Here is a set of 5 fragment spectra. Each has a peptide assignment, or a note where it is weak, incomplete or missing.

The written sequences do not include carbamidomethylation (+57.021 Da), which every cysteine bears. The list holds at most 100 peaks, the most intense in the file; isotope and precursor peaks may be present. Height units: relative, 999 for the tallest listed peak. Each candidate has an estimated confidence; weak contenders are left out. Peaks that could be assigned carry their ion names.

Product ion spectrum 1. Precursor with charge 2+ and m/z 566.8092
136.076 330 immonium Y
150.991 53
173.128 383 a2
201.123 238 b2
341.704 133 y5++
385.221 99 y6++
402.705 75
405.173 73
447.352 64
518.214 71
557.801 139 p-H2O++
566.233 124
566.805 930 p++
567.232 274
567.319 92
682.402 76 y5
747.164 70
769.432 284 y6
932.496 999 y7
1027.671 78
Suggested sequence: SLYSHEIRK, 0.80 or something unlisted, 0.20

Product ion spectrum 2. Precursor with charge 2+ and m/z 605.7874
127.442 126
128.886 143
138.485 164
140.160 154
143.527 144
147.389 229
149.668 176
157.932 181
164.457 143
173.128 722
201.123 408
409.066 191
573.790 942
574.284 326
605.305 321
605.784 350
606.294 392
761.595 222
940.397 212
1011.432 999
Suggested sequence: no confident match

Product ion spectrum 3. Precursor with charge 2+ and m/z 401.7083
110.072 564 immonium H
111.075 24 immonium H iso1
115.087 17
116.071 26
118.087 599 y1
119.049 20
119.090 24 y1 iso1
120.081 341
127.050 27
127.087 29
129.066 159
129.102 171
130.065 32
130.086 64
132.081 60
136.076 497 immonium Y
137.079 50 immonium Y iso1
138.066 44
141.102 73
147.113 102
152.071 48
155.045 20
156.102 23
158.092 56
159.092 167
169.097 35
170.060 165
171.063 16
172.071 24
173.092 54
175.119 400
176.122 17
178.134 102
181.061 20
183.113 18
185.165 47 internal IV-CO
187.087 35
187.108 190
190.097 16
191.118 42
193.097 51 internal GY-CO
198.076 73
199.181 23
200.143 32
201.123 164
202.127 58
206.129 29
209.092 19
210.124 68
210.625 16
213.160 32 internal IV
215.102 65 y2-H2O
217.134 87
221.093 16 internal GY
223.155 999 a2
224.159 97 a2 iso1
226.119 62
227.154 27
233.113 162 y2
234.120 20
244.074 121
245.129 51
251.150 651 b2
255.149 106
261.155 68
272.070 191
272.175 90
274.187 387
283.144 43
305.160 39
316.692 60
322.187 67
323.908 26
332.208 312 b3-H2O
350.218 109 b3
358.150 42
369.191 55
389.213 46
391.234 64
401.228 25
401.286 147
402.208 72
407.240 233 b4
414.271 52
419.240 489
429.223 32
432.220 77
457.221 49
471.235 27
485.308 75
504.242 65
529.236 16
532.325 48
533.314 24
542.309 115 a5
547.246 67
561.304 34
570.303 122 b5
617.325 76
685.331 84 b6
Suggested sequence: HIVGYDV, 0.30 or something unlisted, 0.70

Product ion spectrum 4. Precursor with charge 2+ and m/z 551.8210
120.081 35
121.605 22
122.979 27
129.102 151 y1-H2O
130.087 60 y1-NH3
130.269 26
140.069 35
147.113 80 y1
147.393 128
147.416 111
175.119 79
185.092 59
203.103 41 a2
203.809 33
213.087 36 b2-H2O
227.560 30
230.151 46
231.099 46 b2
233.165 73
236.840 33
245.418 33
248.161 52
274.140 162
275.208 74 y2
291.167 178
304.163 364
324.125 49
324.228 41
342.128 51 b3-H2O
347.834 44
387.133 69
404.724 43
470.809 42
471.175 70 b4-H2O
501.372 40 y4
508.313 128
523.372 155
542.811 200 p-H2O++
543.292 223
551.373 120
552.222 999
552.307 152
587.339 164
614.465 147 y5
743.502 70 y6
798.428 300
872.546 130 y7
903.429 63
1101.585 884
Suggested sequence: ETEELLLKK, 0.98
Bond coverage: 6 of 8

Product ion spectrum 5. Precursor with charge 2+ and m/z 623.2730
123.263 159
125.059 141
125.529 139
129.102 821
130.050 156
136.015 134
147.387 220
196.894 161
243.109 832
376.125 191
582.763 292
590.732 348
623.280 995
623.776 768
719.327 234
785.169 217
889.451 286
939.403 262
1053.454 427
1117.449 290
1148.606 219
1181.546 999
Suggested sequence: no reliable match

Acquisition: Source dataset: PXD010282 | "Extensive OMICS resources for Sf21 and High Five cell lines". The study's record names Spodoptera frugiperda and Trichoplusia ni. Digestion protease: trypsin. Multiply charged fragments may be listed at their singly charged m/z, since the data were charge-deconvoluted.